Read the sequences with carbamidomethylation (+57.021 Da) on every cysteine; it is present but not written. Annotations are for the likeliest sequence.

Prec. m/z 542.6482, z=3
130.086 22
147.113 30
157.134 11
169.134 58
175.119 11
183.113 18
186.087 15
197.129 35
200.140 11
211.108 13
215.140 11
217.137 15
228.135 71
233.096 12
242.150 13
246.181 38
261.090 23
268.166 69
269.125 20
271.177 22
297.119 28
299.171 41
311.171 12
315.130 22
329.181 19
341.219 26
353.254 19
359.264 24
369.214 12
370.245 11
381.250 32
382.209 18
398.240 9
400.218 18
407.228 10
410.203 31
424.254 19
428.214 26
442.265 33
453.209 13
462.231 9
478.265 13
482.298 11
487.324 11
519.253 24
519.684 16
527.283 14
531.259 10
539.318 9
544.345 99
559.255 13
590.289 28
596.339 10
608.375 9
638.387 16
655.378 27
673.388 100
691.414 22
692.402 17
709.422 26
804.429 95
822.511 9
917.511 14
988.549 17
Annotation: {"y1-NH3": 130.086, "y1": 147.113, "int PV-CO": 169.134, "int GGA": 186.087, "int PV": 197.129, "a2": 200.140, "b2-NH3": 211.108, "int LT": 215.140, "b2": 228.135, "int ME-CO": 233.096, "int GAL": 242.150, "y2": 246.181, "int ME": 261.090, "int PVA": 268.166, "int GGAL": 299.171, "int NLT-H2O": 311.171, "int EGGA": 315.130, "int NLT": 329.181, "b3": 341.219, "y3": 359.264, "int TPVA": 369.214, "int PVAL": 381.250, "b4-H2O": 424.254, "b4": 442.265, "y5": 487.324, "b5": 539.318, "y6": 544.345, "b6": 638.387, "y7-H2O": 655.378, "y7": 673.388, "b7-H2O": 691.414, "b7-NH3": 692.402, "b7": 709.422, "y8": 804.429, "b8": 822.511, "y9": 917.511, "y10": 988.549}
First choice: INLTPVALMEGGALVK
Reliability: almost certain
Modifications: none
Molecular formula: C73H128N18O21S
Theoretical neutral mass: 1624.9222 Da
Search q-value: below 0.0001
Taxon: Cajanus cajan
Precursor neutral mass: 1624.923 Da
Order not fixed by the main ion series: I1-N2, G12-A13

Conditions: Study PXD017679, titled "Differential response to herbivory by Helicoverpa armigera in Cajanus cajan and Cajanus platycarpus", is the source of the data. Species: Cajanus cajan. The sample: material: leaf. The peptides result from digestion with trypsin. MS/MS acquired on Q Exactive HF.